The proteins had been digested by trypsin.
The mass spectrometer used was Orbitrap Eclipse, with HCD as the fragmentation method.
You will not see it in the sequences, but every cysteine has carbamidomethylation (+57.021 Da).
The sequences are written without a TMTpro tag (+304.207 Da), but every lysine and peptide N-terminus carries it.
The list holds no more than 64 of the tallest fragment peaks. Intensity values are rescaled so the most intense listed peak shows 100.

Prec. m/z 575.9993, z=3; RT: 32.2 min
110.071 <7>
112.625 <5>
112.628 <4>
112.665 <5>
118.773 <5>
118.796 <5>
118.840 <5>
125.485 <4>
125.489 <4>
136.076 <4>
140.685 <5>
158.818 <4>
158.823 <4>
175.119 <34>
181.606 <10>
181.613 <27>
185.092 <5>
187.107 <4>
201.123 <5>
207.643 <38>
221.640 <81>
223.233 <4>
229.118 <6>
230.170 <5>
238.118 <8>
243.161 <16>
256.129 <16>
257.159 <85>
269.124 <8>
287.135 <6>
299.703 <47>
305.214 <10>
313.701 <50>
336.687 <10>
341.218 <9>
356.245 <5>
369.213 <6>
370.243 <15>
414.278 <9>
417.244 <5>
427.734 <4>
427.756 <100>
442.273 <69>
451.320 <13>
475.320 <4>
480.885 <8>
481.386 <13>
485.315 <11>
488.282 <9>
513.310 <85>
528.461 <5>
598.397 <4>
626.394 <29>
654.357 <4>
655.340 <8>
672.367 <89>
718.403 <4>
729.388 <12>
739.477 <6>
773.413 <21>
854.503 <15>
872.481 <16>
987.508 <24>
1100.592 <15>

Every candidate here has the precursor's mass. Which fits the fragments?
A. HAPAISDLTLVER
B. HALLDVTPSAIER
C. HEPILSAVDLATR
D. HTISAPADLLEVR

Best fit: B
Matched b and y ions stand at 5 for A, 19 for B, 3 for C and 3 for D.

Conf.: 99%
Identified fragments: y1 175.119, y3 417.244, y4 488.282, y6 672.367, y6^2 336.687, y7 773.413, y8 872.481, y9 987.508, y10 1100.592, b1 442.273, b1^2 221.640, b2 513.310, b2^2 257.159, b3 626.394, b3^2 313.701, b4 739.477, b4^2 370.243, b5 854.503, b5^2 427.756, y2-17 287.135, y6-18 654.357, y6-17 655.340, a1 414.278, a2 485.315, a3 598.397, PS internal 185.092, VT internal 201.123, LD internal 229.118, PSA-18 internal 238.118, PSA internal 256.129, PSAI internal 369.213, imm. H 110.071, cleaved tag 305.214